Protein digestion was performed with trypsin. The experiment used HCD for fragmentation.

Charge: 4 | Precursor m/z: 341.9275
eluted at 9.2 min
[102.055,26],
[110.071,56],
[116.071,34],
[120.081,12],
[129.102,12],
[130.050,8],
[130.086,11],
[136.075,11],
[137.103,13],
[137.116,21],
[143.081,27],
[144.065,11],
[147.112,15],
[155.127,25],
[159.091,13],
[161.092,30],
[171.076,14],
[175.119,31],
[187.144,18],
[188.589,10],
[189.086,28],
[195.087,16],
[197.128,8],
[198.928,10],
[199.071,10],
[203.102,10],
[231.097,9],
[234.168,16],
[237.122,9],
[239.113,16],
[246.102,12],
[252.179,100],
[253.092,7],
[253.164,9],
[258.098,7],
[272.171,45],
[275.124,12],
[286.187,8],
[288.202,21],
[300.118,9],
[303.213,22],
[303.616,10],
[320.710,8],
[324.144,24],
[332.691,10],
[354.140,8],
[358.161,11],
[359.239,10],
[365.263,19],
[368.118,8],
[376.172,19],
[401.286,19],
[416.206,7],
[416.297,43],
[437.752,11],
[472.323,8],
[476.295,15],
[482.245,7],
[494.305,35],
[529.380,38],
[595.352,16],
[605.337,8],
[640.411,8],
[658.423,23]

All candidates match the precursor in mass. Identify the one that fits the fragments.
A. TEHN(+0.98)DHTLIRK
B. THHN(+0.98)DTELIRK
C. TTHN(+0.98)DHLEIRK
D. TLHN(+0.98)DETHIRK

B.

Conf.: secure
Peak identities: imm E (102.055), imm H (110.071), y1-18 (129.102), y1-17 (130.086), y1 (147.112), b3^2 (188.589), b2 (239.113), b4^2 (246.102), y2-17 (286.187), y2 (303.213), b5^2 (303.616), y5-18^2 (320.710), b6^2 (354.140), b3-18 (358.161), internal-HN(+0.98)D (368.118), b3 (376.172), y3 (416.297), y7^2 (437.752), y4 (529.380), y5-18 (640.411), y5 (658.423)